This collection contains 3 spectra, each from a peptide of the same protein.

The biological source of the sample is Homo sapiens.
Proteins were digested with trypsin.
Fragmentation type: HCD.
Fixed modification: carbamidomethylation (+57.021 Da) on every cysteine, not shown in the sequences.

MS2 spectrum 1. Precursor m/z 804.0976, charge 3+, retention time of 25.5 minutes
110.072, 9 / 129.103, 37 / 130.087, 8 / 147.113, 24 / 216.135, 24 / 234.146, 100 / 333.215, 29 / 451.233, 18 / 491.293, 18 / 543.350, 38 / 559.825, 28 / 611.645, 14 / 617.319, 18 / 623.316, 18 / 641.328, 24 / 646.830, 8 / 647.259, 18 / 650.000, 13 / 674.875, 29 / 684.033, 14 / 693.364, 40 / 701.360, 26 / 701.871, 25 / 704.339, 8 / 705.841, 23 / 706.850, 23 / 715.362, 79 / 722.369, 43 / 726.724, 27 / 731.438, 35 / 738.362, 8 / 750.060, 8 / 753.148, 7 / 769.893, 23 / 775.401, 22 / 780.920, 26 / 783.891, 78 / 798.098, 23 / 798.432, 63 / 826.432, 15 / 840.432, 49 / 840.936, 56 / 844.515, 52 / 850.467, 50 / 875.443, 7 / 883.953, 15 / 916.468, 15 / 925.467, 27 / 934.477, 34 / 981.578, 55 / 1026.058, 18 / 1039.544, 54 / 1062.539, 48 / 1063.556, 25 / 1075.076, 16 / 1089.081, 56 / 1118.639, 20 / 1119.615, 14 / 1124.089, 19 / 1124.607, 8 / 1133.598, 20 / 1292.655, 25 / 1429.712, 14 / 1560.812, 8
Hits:
* RSHANGVKPDVMHHISTPLVSK (confidence 0.99)
Ions assigned:
110.072, 9 H immonium / 129.103, 37 y1-18 / 130.087, 8 y1-17 / 147.113, 24 y1 / 216.135, 24 y2-18 / 234.146, 100 y2 / 333.215, 29 y3 / 451.233, 18 unknown / 491.293, 18 y9(2+) / 543.350, 38 y5 / 559.825, 28 y10(2+) / 611.645, 14 unknown / 617.319, 18 unknown / 623.316, 18 unknown / 641.328, 24 unknown / 646.830, 8 b12(2+) / 647.259, 18 unknown / 650.000, 13 unknown / 674.875, 29 y12(2+) / 684.033, 14 unknown / 693.364, 40 unknown / 701.360, 26 unknown / 701.871, 25 unknown / 704.339, 8 unknown / 705.841, 23 unknown / 706.850, 23 b13-17(2+) / 715.362, 79 b13(2+) / 722.369, 43 b7 / 726.724, 27 unknown / 731.438, 35 y7 / 738.362, 8 unknown / 750.060, 8 unknown / 753.148, 7 unknown / 769.893, 23 unknown / 775.401, 22 unknown / 780.920, 26 y14(2+) / 783.891, 78 b14(2+) / 798.098, 23 precursor-18(3+) / 798.432, 63 precursor-17(3+) / 826.432, 15 unknown / 840.432, 49 b15(2+) / 840.936, 56 b15(2+) M+1 / 844.515, 52 y8 / 850.467, 50 b8 / 875.443, 7 b16-17(2+) / 883.953, 15 b16(2+) / 916.468, 15 unknown / 925.467, 27 b17-18(2+) / 934.477, 34 b17(2+) / 981.578, 55 y9 / 1026.058, 18 unknown / 1039.544, 54 b19(2+) / 1062.539, 48 b10 / 1063.556, 25 unknown / 1075.076, 16 y20-18(2+) / 1089.081, 56 b20(2+) / 1118.639, 20 y10 / 1119.615, 14 unknown / 1124.089, 19 b21-17(2+) / 1124.607, 8 unknown / 1133.598, 20 unknown / 1292.655, 25 b12 / 1429.712, 14 b13 / 1560.812, 8 y14

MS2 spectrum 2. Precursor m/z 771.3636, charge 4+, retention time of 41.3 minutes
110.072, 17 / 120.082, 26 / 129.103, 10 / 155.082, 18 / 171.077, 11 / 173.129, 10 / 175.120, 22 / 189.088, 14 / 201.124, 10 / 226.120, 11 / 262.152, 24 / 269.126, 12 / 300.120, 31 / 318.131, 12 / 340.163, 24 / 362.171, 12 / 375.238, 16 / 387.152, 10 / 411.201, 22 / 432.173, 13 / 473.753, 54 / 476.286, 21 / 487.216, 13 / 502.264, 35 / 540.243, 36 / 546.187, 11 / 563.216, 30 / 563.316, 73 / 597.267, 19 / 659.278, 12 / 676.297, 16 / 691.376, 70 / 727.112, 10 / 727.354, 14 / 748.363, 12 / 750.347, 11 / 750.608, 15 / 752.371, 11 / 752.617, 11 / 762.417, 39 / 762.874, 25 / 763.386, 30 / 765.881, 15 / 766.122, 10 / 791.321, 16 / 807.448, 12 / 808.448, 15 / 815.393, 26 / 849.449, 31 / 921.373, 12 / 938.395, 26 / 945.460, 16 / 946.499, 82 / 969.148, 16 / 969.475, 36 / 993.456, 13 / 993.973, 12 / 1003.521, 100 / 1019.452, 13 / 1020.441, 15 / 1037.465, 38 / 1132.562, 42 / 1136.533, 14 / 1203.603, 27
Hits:
* STENMIDFVVTDTSPGGGAAEGPSAQSTISR (confidence 0.99)
Ions assigned:
110.072, 17 unknown / 120.082, 26 F immonium / 129.103, 10 unknown / 155.082, 18 internal PG / 171.077, 11 b2-18 / 173.129, 10 internal VT-28 / 175.120, 22 y1 / 189.088, 14 b2 / 201.124, 10 internal VT / 226.120, 11 unknown / 262.152, 24 y2 / 269.126, 12 internal PGGG / 300.120, 31 b3-18 / 318.131, 12 b3 / 340.163, 24 internal PGGGA / 362.171, 12 internal DFV / 375.238, 16 y3 / 387.152, 10 unknown / 411.201, 22 internal PGGGAA / 432.173, 13 b4 / 473.753, 54 y9(2+) / 476.286, 21 y4 / 487.216, 13 unknown / 502.264, 35 y10(2+) / 540.243, 36 unknown / 546.187, 11 b5-17 / 563.216, 30 b5 / 563.316, 73 y5 / 597.267, 19 unknown / 659.278, 12 b6-17 / 676.297, 16 b6 / 691.376, 70 y6 / 727.112, 10 unknown / 727.354, 14 unknown / 748.363, 12 unknown / 750.347, 11 unknown / 750.608, 15 unknown / 752.371, 11 unknown / 752.617, 11 unknown / 762.417, 39 y7 / 762.874, 25 y17-18(2+) / 763.386, 30 unknown / 765.881, 15 unknown / 766.122, 10 unknown / 791.321, 16 b7 / 807.448, 12 unknown / 808.448, 15 unknown / 815.393, 26 y18(2+) / 849.449, 31 y8 / 921.373, 12 b8-17 / 938.395, 26 b8 / 945.460, 16 unknown / 946.499, 82 y9 / 969.148, 16 unknown / 969.475, 36 unknown / 993.456, 13 unknown / 993.973, 12 unknown / 1003.521, 100 y10 / 1019.452, 13 b9-18 / 1020.441, 15 b9-17 / 1037.465, 38 b9 / 1132.562, 42 y11 / 1136.533, 14 b10 / 1203.603, 27 y12

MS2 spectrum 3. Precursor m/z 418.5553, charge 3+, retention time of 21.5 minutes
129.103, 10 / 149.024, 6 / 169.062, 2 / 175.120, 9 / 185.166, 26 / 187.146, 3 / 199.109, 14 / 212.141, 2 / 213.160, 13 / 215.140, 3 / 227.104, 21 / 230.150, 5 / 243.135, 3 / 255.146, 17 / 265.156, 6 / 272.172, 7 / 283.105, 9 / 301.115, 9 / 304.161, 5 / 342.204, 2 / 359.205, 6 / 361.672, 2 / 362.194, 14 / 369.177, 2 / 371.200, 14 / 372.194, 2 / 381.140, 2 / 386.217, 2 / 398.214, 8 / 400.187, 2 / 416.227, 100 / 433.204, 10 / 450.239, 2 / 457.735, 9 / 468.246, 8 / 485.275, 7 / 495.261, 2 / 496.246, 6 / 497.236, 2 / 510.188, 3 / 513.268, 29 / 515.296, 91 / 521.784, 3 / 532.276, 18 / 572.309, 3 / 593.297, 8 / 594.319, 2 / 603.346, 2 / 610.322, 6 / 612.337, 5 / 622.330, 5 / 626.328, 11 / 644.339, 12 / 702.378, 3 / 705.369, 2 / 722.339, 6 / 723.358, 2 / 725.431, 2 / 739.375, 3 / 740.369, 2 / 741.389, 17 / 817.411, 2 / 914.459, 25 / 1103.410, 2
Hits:
* VLEGNPEVGSPR (confidence 0.99)
Ions assigned:
129.103, 10 unknown / 149.024, 6 unknown / 169.062, 2 unknown / 175.120, 9 y1 / 185.166, 26 a2 / 187.146, 3 unknown / 199.109, 14 internal PE-28 / 212.141, 2 unknown / 213.160, 13 b2 / 215.140, 3 internal LE-28 / 227.104, 21 internal PE / 230.150, 5 unknown / 243.135, 3 internal LE / 255.146, 17 y2-17 / 265.156, 6 unknown / 272.172, 7 y2 / 283.105, 9 internal EGN-18 / 301.115, 9 internal EGN / 304.161, 5 unknown / 342.204, 2 b3 / 359.205, 6 y3 / 361.672, 2 unknown / 362.194, 14 y7-18(2+) / 369.177, 2 unknown / 371.200, 14 y7(2+) / 372.194, 2 unknown / 381.140, 2 unknown / 386.217, 2 unknown / 398.214, 8 y4-18 / 400.187, 2 unknown / 416.227, 100 y4 / 433.204, 10 unknown / 450.239, 2 unknown / 457.735, 9 unknown / 468.246, 8 unknown / 485.275, 7 a5 / 495.261, 2 b5-18 / 496.246, 6 b5-17 / 497.236, 2 unknown / 510.188, 3 unknown / 513.268, 29 b5 / 515.296, 91 y5 / 521.784, 3 unknown / 532.276, 18 unknown / 572.309, 3 unknown / 593.297, 8 b6-17 / 594.319, 2 unknown / 603.346, 2 unknown / 610.322, 6 b6 / 612.337, 5 unknown / 622.330, 5 unknown / 626.328, 11 y6-18 / 644.339, 12 y6 / 702.378, 3 unknown / 705.369, 2 unknown / 722.339, 6 b7-17 / 723.358, 2 unknown / 725.431, 2 unknown / 739.375, 3 unknown / 740.369, 2 unknown / 741.389, 17 y7 / 817.411, 2 unknown / 914.459, 25 unknown / 1103.410, 2 unknown

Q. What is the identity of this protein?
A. E3 ubiquitin-protein ligase pellino homolog 3 (PELI3, Q8N2H9).

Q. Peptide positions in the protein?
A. VLEGNPEVGSPR (2-13), RSHANGVKPDVMHHISTPLVSK (97-118), STENMIDFVVTDTSPGGGAAEGPSAQSTISR (156-186).

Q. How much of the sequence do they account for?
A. 65 of 469 residues covered (14%).